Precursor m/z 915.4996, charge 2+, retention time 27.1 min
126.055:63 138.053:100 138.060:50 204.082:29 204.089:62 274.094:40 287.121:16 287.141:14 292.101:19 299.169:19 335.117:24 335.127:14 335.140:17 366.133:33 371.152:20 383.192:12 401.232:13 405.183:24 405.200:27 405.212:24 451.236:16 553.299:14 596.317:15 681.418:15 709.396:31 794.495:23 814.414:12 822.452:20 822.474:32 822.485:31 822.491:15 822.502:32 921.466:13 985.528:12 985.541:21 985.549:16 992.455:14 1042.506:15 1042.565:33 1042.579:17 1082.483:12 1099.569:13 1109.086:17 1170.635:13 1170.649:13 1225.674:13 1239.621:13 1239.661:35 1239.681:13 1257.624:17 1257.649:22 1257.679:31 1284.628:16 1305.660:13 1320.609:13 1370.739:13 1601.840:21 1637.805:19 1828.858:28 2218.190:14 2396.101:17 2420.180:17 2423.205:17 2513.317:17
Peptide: RPENVIIYGQSIGTVPS, 0.90
Mass error: +8.9 ppm | Intensity explained: 15% | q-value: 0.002 | From protein: Alpha/beta hydrolase domain-containing protein 17B (ABHD17B, Q5VST6) | Measured neutral mass: 1828.985 Da
Fragment ions: 596.317 = b5; 709.396 = b6 +I; 822.485 = b7 +I; 985.549 = b8 +Y; 1042.565 = b9 +G; 1170.635 = b10 +Q; 1257.649 = b11 +S; 1370.739 = b12 +I; 1239.661 = b11-18

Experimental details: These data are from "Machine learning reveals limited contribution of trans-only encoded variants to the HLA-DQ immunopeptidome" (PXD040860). The biological material was derived from Homo sapiens. The sample: run type: fraction series; strain: IHW09043; material: HLA-homozygous B lymphoblastoid cells; medium: RPMI with 15% fetal bovine serum and sodium pyruvate; extract: HLA-DQ-bound peptides (SPVL3 antibody affinity eluate); fraction: RP-HPLC fraction 22. Take into account that no protease digestion was applied to these peptides. Note that the instrument was TripleTOF 5600.